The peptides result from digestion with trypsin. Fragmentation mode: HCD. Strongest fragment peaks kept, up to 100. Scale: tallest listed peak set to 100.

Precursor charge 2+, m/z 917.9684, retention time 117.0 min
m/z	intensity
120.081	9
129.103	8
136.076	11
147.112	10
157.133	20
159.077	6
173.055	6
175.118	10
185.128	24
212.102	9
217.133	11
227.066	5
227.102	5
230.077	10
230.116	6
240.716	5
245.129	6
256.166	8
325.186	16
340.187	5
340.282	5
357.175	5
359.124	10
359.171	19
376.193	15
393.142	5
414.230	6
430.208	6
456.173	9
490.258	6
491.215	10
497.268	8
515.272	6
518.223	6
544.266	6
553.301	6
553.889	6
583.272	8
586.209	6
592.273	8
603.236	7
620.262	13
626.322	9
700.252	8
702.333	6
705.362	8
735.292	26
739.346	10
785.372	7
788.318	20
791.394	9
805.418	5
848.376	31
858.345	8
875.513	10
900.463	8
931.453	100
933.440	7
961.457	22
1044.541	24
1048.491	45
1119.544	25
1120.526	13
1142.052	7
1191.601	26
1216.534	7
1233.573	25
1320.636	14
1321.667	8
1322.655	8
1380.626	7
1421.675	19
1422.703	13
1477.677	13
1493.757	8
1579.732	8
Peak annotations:
ion	m/z
y1	147.11
y5	592.27
y6	705.36
y8	931.45
y9	1044.54
y10	1191.60
y11	1320.64
y12	1421.68
b2	185.13
b3	256.17
b5	414.23
b6	515.27
b8	791.39
y1-H2O	129.10
b4-H2O	325.19
b6-H2O	497.27
b7-H2O	626.32
a2	157.13
LPE internal	340.19
ELN internal	357.18
PELNE internal	583.27
imm F	120.08
Ranking:
#1 ALASATEFLPELNEAMK	99%
PTMs: none
Chemical formula: C81H131N19O27S
Monoisotopic mass: 1833.9183 Da
Mass error: +2.2 ppm
Intensity explained: 38%
Bonds covered: 10 of 16